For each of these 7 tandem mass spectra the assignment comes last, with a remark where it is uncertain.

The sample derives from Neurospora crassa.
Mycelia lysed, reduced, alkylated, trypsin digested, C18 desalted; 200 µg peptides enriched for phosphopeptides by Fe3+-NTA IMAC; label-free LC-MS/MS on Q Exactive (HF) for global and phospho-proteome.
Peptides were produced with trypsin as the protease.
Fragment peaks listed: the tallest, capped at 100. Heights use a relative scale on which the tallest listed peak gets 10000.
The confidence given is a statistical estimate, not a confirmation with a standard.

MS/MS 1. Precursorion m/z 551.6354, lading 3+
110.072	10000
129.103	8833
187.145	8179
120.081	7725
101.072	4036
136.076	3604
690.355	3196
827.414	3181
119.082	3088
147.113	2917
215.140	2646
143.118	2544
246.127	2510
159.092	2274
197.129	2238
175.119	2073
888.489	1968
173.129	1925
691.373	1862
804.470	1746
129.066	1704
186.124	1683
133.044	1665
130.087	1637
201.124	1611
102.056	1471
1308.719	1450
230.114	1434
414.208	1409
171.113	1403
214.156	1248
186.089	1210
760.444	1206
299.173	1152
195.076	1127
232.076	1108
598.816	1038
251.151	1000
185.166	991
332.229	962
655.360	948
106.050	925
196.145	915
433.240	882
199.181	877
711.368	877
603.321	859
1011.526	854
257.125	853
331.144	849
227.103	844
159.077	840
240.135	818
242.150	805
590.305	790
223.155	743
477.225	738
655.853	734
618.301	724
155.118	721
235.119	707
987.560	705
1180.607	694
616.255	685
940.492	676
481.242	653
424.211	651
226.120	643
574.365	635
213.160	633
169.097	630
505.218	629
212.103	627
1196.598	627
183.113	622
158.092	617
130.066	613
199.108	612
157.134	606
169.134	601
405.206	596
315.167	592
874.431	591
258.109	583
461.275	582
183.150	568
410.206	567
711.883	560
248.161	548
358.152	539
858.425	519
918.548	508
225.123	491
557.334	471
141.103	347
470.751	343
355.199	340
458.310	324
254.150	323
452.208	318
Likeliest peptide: TLQLGQALHSNLNSR with an M+1 precursor
Confidence: 0.99
Calculated monoisotopic mass: 1650.8802 Da; Share of listed intensity explained: 33%; From protein: YCII-related domain-containing protein (NCU08954, Q1K6L1); Order not shown by the fragments: T1-L2, G5-Q6, N11-S14
Matched peaks: {"Q immonium": 101.072, "H immonium": 110.072, "y1-NH3": 158.092, "y1": 175.119, "a2": 187.145, "b2-H2O": 197.129, "b2": 215.140, "internal GQA": 257.125, "internal QLG": 299.173, "internal SNL": 315.167, "y7-H2O++": 405.206, "y7++": 414.208, "y8++": 470.751, "y11-NH3++": 590.305, "y11++": 598.816, "y5": 603.321, "y12++": 655.360, "y6": 690.355, "y7": 827.414, "y8": 940.492, "y9": 1011.526, "y11": 1196.598}

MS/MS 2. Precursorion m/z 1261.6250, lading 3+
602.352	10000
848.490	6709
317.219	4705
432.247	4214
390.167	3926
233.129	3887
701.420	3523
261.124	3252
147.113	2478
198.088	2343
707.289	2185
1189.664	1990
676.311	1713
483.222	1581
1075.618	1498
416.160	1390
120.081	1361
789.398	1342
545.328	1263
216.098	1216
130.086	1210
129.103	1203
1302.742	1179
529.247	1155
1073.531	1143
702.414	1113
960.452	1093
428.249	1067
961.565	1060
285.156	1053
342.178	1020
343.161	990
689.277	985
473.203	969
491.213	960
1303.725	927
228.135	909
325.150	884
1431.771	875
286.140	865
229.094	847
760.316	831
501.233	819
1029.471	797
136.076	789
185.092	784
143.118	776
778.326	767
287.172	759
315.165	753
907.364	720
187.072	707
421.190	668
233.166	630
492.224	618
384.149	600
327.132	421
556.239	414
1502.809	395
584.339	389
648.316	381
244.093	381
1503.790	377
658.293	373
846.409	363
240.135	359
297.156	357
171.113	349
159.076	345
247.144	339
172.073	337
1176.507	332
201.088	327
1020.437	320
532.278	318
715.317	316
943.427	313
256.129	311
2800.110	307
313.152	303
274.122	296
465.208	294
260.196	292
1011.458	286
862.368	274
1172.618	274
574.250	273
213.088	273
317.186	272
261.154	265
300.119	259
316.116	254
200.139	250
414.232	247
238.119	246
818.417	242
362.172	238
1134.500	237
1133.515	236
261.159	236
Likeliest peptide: GSAVGEPSAC[Carbamidomethyl]LFIGNIPYETTDAELNNIFVGIDGLK with an M+1 precursor
Confidence: 0.75
Also possible: GSAVGEPSAC[Carbamidomethyl]LFIGN[Deamidated]IPYETTDAELNNIFVGIDGLK (0.20)
From protein: Nucleic acid-binding protein (NCU16466, V5IRR9)
Matched peaks, assuming the first: {"F immonium": 120.081, "y1-H2O": 129.103, "y1-NH3": 130.086, "Y immonium": 136.076, "internal AV-CO": 143.118, "y1": 147.113, "internal SA": 159.076, "internal AV": 171.113, "internal GN": 172.073, "internal PS": 185.092, "internal GE": 187.072, "b3-H2O": 198.088, "internal NI-CO": 200.139, "internal AE": 201.088, "b3": 216.098, "internal NI": 228.135, "internal NN": 229.094, "internal PY-CO": 233.129, "internal LF-CO": 233.166, "internal PSA-H2O": 238.119, "internal FV": 247.144, "internal PSA": 256.129, "y2": 260.196, "internal PY": 261.124, "internal LF": 261.159, "internal C[Carbamidomethyl]L": 274.122, "internal IGN": 285.156, "internal VGE": 286.140, "a4": 287.172, "b4-H2O": 297.156, "b4": 315.165, "internal DAE": 316.116, "y3": 317.219, "internal LNN": 342.178, "internal GIDG": 343.161, "internal PYE": 390.167, "y4-H2O": 414.232, "internal PSAC[Carbamidomethyl]": 416.160, "internal C[Carbamidomethyl]LF": 421.190, "y4": 432.247, "b6-H2O": 483.222, "internal PYET": 491.213, "b6": 501.233, "internal PSAC[Carbamidomethyl]L": 529.247, "y5": 545.328, "y6-H2O": 584.339, "y6": 602.352, "internal PSAC[Carbamidomethyl]LF": 676.311, "y7": 701.420, "internal PYETTD": 707.289, "y8": 848.490, "y9": 961.565, "b11-H2O": 1011.458, "b11": 1029.471, "y10": 1075.618, "y11-NH3": 1172.618, "y11": 1189.664, "y12": 1302.742, "y13": 1431.771, "y14": 1502.809}

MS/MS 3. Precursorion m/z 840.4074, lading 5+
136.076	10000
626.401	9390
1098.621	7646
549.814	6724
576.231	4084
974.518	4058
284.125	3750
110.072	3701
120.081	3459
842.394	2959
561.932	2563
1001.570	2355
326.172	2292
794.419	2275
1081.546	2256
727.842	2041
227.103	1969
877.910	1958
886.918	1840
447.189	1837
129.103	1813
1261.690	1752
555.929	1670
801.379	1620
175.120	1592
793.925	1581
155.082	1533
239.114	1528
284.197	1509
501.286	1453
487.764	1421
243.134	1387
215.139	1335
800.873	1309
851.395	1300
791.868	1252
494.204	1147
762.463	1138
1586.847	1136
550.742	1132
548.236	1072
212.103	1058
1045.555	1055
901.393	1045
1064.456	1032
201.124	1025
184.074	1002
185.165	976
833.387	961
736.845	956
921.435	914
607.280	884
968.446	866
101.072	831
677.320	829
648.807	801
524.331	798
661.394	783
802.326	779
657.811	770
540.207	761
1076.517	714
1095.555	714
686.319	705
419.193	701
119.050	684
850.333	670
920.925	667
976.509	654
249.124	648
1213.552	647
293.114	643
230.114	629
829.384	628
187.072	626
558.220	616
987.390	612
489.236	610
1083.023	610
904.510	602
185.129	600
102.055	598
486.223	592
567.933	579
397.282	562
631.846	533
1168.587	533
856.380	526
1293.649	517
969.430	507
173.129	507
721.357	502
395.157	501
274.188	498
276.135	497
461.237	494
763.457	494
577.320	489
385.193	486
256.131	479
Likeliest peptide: HTADDYFHILTGTQTAYVPGEYEPEVYPPGSVHHLVR with an M+2 precursor
Confidence: 0.99
Calculated monoisotopic mass: 4195.0076 Da; Share of listed intensity explained: 65%; From protein: C-8 sterol isomerase (erg-1, Q92254); Order not shown by the fragments: H1-T2, A3-D5, Y6-F7, P19-E23, P24-V26, G30-V32, H34-L35
Matched peaks: {"Q immonium": 101.072, "E immonium": 102.055, "H immonium": 110.072, "F immonium": 120.081, "Y immonium": 136.076, "internal PG": 155.082, "y1": 175.120, "internal AD": 187.072, "internal TQ-H2O": 212.103, "internal LT": 215.139, "internal EP": 227.103, "internal TQ": 230.114, "b2": 239.114, "y2": 274.188, "internal PGE": 284.125, "internal EY": 293.114, "internal PEV": 326.172, "internal PGEY": 447.189, "internal PEVY": 489.236, "b8++": 494.204, "y9++": 501.286, "y4": 524.331, "b5": 540.207, "y10++": 549.814, "b9++": 550.742, "b15+++": 567.933, "internal PGEYE": 576.231, "b10++": 607.280, "b11-H2O++": 648.807, "b11++": 657.811, "y5": 661.394, "b12-H2O++": 677.320, "b12++": 686.319, "y19+++": 721.357, "b13-H2O++": 727.842, "b13++": 736.845, "b14-H2O++": 791.868, "y14++": 793.925, "b14++": 800.873, "b14++ M+1": 801.379, "b15-H2O++": 842.394, "b7": 850.333, "b15++": 851.395, "b16-H2O++": 877.910, "b16++": 886.918, "y8": 904.510, "b17++": 968.446, "b8": 987.390, "y9": 1001.570, "y19++": 1081.546, "y10": 1098.621, "b10": 1213.552, "y11": 1261.690, "y14": 1586.847}

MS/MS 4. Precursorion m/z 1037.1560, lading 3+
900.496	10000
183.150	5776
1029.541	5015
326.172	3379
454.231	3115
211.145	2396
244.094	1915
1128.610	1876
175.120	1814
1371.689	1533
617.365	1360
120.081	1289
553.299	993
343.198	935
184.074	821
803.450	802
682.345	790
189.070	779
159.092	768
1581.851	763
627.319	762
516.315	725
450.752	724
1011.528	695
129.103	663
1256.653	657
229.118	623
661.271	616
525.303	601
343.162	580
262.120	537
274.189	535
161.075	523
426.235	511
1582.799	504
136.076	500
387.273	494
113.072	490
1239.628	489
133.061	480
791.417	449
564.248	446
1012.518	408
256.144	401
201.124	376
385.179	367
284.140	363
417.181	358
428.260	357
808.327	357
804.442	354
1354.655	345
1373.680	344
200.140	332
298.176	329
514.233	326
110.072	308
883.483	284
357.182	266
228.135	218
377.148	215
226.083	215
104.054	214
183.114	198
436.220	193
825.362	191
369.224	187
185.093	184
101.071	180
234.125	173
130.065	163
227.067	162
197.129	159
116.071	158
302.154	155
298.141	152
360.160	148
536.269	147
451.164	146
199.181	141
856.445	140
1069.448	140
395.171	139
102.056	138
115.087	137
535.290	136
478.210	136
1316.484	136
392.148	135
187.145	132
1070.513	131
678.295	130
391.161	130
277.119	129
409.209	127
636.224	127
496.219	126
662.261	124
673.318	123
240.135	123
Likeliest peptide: GMLDFNFEDC[Carbamidomethyl]SPIPIDQVEPWTEIVR with an M+2 precursor
Confidence: 0.99
Calculated monoisotopic mass: 3106.4416 Da; Share of listed intensity explained: 83%; From protein: Glutamate synthase [NADH] (en(am)-2, V5IN94); Order not shown by the fragments: G1-M2, E8-S11, P12-I13, P14-I15
Matched peaks: {"Q immonium": 101.071, "E immonium": 102.056, "M immonium": 104.054, "F immonium": 120.081, "W immonium": 159.092, "a2": 161.075, "y1": 175.120, "internal PI-CO": 183.150, "internal SP": 185.093, "b2": 189.070, "internal QV-CO": 200.140, "internal LD-CO": 201.124, "internal PI": 211.145, "internal QV": 228.135, "internal LD": 229.118, "internal FN-CO": 234.125, "internal DQ": 244.094, "internal FN": 262.120, "y2": 274.189, "internal FE": 277.119, "b3-H2O": 284.140, "internal SPI": 298.176, "b3": 302.154, "internal PID": 326.172, "internal DQV": 343.162, "internal MLD": 360.160, "internal DFN": 377.148, "y3": 387.273, "internal NFE": 391.161, "internal FED": 392.148, "b4": 417.181, "y7++": 450.752, "internal PIDQ": 454.231, "internal EPWT": 514.233, "y4": 516.315, "internal PIDQV": 553.299, "b5": 564.248, "y5": 617.365, "internal PWTEI": 627.319, "b6-NH3": 661.271, "b6": 678.295, "internal PIDQVE": 682.345, "y13++": 791.417, "y6": 803.450, "b7-NH3": 808.327, "b7": 825.362, "y7": 900.496, "y8-H2O": 1011.528, "y8-NH3": 1012.518, "y8": 1029.541, "y9": 1128.610, "y10-NH3": 1239.628, "y10": 1256.653, "b11": 1316.484, "y11-NH3": 1354.655, "y11": 1371.689, "y13": 1581.851}

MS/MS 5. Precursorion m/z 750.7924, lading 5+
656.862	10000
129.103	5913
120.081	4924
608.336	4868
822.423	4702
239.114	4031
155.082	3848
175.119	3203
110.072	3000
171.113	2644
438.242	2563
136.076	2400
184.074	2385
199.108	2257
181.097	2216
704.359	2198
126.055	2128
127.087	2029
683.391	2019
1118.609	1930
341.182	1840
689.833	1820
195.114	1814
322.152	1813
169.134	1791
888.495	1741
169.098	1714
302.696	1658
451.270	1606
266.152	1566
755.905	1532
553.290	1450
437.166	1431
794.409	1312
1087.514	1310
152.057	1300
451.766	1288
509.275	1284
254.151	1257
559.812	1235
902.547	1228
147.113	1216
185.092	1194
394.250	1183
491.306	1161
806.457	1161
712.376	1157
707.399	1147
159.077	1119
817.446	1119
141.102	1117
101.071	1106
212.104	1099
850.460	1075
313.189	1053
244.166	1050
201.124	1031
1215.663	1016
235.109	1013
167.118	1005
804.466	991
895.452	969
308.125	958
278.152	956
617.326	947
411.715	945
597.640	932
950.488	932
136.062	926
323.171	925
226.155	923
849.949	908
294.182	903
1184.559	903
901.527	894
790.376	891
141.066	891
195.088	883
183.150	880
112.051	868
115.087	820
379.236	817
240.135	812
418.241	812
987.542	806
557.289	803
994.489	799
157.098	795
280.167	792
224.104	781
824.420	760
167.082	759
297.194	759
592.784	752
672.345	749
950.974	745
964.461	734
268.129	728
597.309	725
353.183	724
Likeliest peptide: GPVSPAPSIQQQSKT[Phospho]PPVVASTPTPPPAKPTAPSHGR with an M+2 precursor
Confidence: 0.50
Also possible: GPVSPAPSIQQQS[Phospho]KTPPVVASTPTPPPAKPTAPSHGR with an M+2 precursor (0.20); GPVSPAPS[Phospho]IQQQSKTPPVVASTPTPPPAKPTAPSHGR with an M+2 precursor (0.10); GPVSPAPSIQQQSKTPPVVAST[Phospho]PTPPPAKPTAPSHGR with an M+2 precursor (0.05); another sequence or form (0.15)
From protein: MIF4G domain-containing protein (NCU07868, U9WGE0)
Matched peaks, assuming the first: {"Q immonium": 101.071, "H immonium": 110.072, "a2": 127.087, "b2": 155.082, "y1": 175.119, "a3": 226.155, "b3": 254.151, "internal PAP": 266.152, "internal PPV": 294.182, "internal PAK": 297.194, "a4": 313.189, "internal PSH": 322.152, "b4-H2O": 323.171, "b4": 341.182, "internal SPAP": 353.183, "y8++": 411.715, "b5": 438.242, "b6": 509.275, "y5": 553.290, "y11++": 559.812, "y12++": 608.336, "y13++": 656.862, "y15++": 755.905, "y8": 822.423, "y24+++": 824.420, "y17++": 849.949, "y11": 1118.609, "y12": 1215.663}

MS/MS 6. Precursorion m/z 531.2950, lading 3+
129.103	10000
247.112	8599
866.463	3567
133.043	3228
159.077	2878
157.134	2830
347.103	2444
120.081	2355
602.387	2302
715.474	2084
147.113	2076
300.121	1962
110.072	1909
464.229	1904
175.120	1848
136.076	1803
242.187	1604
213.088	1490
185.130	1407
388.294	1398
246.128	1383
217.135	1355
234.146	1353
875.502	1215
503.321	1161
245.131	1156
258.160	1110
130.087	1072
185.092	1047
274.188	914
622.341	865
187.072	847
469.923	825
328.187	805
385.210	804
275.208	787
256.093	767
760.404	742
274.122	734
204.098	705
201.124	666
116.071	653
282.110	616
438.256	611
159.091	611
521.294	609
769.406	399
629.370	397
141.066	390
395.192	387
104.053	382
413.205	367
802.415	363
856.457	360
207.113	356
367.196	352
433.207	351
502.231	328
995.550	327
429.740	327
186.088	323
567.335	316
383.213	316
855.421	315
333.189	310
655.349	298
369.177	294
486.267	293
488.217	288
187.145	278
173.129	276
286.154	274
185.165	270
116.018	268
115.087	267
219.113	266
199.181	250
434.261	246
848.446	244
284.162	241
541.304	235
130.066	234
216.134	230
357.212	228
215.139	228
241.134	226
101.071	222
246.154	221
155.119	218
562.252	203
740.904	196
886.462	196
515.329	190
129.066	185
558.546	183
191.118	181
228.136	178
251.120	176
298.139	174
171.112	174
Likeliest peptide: IAPDSLKPFTSSLSK with an M+1 precursor
Confidence: 0.99
Calculated monoisotopic mass: 1589.8665 Da; Share of listed intensity explained: 30%; From protein: Uncharacterized protein (NCU06102, Q7S5I5); Order not shown by the fragments: I1-A2, D4-K7, S12-L13
Matched peaks: {"F immonium": 120.081, "y1-H2O": 129.103, "y1-NH3": 130.087, "y1": 147.113, "a2": 157.134, "b2": 185.130, "y2-H2O": 216.134, "y2": 234.146, "y7++": 385.210, "y4": 434.261, "y5": 521.294, "y6": 622.341, "y12++": 655.349, "y7": 769.406, "y8-H2O": 848.446, "y8": 866.463}

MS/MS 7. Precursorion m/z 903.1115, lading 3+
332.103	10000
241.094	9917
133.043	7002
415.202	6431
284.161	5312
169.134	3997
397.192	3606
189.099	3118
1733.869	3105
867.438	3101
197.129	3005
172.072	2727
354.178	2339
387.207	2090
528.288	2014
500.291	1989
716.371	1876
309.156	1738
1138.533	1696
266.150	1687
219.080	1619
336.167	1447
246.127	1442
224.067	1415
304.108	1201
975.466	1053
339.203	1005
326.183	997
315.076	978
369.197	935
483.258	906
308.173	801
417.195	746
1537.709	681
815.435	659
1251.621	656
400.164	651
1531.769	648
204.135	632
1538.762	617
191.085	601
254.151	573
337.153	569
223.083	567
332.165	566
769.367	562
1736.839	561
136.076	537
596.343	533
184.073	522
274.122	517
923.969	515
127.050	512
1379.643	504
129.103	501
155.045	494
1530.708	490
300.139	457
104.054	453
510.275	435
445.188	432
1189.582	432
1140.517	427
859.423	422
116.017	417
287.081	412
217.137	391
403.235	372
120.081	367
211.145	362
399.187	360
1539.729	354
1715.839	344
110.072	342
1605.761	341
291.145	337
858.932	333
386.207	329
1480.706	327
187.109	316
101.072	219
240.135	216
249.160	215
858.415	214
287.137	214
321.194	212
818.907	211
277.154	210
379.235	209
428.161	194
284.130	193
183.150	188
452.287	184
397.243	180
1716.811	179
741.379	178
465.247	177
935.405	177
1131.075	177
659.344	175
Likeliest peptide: GNC[Carbamidomethyl]LPVSMIPVGTQIYC[Carbamidomethyl]VGSRPDGK with an M+2 precursor
Confidence: 0.99
Calculated monoisotopic mass: 2704.3135 Da; Share of listed intensity explained: 51%; From protein: Large ribosomal subunit protein uL2m (rml2, Q7SCX7); Order not shown by the fragments: G1-N2, P5-M8, T13-Q14, S20-D23, G24-K25
Matched peaks: {"Q immonium": 101.072, "M immonium": 104.054, "y1-H2O": 129.103, "C(cam) immonium": 133.043, "Y immonium": 136.076, "b2-NH3": 155.045, "b2": 172.072, "y2-NH3": 187.109, "y2": 204.135, "internal PVG": 254.151, "internal PVS-H2O": 266.150, "internal PVS": 284.161, "internal GTQ": 287.137, "a3": 304.108, "b3-NH3": 315.076, "b3": 332.103, "internal SMI": 332.165, "internal VGTQ": 386.207, "internal LPVS": 397.243, "y4-NH3": 399.187, "internal PVSM": 415.202, "a4": 417.195, "b4-NH3": 428.161, "b4": 445.188, "internal PVGTQ": 483.258, "internal PVSMI": 528.288, "internal PVGTQI": 596.343, "y6": 659.344, "y7": 716.371, "y14++": 769.367, "y8": 815.435, "y15++": 818.907, "y16-NH3++": 858.932, "y16++": 867.438, "y17++": 923.969, "y9": 975.466, "y21++": 1131.075, "y10": 1138.533, "y11": 1251.621, "y13": 1480.706, "y16-H2O": 1715.839, "y16": 1733.869}